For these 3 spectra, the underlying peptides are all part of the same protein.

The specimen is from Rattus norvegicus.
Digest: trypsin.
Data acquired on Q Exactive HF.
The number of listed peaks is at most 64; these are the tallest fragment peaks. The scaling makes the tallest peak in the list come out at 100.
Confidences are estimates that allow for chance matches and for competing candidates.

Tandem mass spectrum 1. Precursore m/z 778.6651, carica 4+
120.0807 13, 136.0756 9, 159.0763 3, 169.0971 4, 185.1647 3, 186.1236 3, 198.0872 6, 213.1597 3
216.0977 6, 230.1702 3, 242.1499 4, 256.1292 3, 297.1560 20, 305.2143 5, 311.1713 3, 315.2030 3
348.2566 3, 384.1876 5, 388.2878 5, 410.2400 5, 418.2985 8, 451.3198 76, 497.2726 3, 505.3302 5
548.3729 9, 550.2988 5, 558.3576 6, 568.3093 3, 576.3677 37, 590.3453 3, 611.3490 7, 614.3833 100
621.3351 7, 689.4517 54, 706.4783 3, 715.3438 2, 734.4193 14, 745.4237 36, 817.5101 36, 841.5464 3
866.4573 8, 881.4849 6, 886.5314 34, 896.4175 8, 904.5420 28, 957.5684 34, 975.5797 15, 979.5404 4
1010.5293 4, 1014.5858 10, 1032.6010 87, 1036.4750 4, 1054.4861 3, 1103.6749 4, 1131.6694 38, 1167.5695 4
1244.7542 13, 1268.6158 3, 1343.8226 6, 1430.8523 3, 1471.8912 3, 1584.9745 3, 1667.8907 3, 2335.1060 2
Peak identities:
y2 614.3833
b8 1032.6010
y1 451.3198
b4 689.4517
b9 1131.6694
b3 576.3677
y3 745.4237
b5 817.5101
b7-H2O 957.5684
b6-H2O 886.5314
b6 904.5420
int PAQ 297.1560
b7 975.5797
b10 1244.7542
b8-H2O 1014.5858
imm. Y 136.0756
a3 548.3729
b1 418.2985
y4 896.4175
int QS-H2O 198.0872
b3-H2O 558.3576
int QS 216.0977
b11 1343.8226
int PAQL 410.2400
int SPAQ 384.1876
tag ion 305.2143
b2 505.3302
a9 1103.6749
y7 1167.5695
int LQ 242.1499
int PA 169.0971
y6-H2O 1036.4750
int VI-CO 185.1647
int PAQLGT 568.3093
int SA 159.0763
y6 1054.4861
int SPA 256.1292
int VI 213.1597
b12 1430.8523
Match: [+304.2071]-ISALQSAGVIVSMSPAQLGTC[+47.9847]MYK[+304.2071] (high)

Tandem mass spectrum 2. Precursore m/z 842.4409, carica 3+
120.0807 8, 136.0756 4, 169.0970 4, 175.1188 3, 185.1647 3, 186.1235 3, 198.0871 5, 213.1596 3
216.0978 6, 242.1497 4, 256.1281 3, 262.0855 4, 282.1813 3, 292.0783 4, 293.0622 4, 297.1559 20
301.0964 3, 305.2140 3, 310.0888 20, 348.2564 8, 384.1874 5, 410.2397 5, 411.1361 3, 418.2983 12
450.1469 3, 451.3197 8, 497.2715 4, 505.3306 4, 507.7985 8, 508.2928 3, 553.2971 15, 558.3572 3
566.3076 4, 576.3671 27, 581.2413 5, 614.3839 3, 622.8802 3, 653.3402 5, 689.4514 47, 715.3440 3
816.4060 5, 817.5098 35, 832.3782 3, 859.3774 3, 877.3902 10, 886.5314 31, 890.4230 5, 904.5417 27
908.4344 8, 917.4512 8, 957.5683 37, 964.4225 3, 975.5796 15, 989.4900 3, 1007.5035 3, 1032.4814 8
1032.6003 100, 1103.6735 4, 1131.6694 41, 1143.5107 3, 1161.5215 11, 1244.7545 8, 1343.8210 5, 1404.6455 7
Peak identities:
b8 1032.6003
b4 689.4514
b9 1131.6694
b7-H2O 957.5683
b5 817.5098
b6-H2O 886.5314
b6 904.5417
b3 576.3671
int PAQ 297.1559
y2 310.0888
b7 975.5796
b1 418.2983
y8 877.3902
b10 1244.7545
int QS 216.0978
int PAQL 410.2397
int SPAQ 384.1874
int QS-H2O 198.0871
b11 1343.8210
y5 581.2413
y2-H2O 292.0783
int TC[+57.0215] 262.0855
b2 505.3306
a9 1103.6735
int LQ 242.1497
int PA 169.0970
y8-H2O 859.3774
y9 964.4225
y4-H2O 450.1469
b3-H2O 558.3572
int VI 213.1596
int VI-CO 185.1647
y3 411.1361
int SPA 256.1281
tag ion 305.2140
Match: [+304.2071]-ISALQSAGVIVSMSPAQLGTC[+57.0215]M (very high)

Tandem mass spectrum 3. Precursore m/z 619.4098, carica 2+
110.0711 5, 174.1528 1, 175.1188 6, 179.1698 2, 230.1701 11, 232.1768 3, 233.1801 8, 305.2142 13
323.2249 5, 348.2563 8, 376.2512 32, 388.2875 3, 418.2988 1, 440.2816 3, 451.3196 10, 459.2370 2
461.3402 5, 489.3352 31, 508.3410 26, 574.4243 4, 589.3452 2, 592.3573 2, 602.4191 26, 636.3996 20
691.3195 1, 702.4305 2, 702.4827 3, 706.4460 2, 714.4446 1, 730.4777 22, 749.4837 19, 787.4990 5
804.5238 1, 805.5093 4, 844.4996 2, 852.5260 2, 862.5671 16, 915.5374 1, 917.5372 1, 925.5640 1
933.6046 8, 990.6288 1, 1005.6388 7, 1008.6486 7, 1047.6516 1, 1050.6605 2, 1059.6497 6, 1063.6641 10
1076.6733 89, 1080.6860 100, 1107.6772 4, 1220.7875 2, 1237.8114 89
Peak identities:
prec 1237.8114
b1 376.2512
b2 489.3352
y2 508.3410
b3 602.4191
b5 730.4777
y4 636.3996
y5 749.4837
y6 862.5671
tag ion 305.2142
y1 451.3196
a1 348.2563
b6 787.4990
a2 461.3402
a3 574.4243
a5 702.4827
Match: [+304.2071]-AIIAGGK[+304.2071] (high)

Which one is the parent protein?
Succinate--CoA ligase [ADP/GDP-forming] subunit alpha, mitochondrial (Suclg1, P13086).

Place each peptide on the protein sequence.
AIIAGGK (302-308), ISALQSAGVIVSMSPAQLGTCM (315-336), ISALQSAGVIVSMSPAQLGTCMYK (315-338).

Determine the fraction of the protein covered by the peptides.
The peptides include 31 of the 346 residues of the protein (9%).